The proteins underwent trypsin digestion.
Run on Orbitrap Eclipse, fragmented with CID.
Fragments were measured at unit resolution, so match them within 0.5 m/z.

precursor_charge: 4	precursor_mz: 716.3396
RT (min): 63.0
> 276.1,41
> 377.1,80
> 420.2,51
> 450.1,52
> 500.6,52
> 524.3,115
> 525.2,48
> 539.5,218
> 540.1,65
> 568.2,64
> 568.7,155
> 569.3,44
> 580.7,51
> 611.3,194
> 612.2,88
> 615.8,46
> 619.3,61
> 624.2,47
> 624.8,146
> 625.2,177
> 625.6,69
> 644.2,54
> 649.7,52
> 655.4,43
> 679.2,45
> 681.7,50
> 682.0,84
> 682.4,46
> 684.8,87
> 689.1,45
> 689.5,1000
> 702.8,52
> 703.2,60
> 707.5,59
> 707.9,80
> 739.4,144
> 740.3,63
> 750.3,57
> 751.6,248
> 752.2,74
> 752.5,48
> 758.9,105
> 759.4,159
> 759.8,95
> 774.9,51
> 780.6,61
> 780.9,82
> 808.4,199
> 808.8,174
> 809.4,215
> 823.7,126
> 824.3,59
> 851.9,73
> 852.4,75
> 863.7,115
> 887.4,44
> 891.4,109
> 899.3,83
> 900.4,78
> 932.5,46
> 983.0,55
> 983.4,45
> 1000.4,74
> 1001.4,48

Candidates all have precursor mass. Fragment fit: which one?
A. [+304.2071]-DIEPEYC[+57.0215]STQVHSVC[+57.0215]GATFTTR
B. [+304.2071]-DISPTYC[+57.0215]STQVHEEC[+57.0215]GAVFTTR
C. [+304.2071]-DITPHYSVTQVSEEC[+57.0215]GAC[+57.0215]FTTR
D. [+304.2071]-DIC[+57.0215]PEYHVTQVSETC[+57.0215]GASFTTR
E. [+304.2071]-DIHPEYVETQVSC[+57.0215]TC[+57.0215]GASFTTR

E, i.e. [+304.2071]-DIHPEYVETQVSC[+57.0215]TC[+57.0215]GASFTTR. In terms of matched b and y ions, the counts are 6 for A, 7 for B, 7 for C, 13 for D and 19 for E.

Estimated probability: 0.99
Explained peaks: 276.1 y2 | 377.1 y3 | 420.2 b1 | 524.3 y4 | 525.2 y4 isotope | 580.7 y10 2+ | 611.3 y5 | 612.2 y5 isotope | 624.2 y11 2+ | 682.4 y6 | 739.4 y7 or a4 | 759.4 b10 2+ | 808.4 b11 2+ | 851.9 b12 2+ | 899.3 y8 | 1000.4 y9 | 1001.4 y9 isotope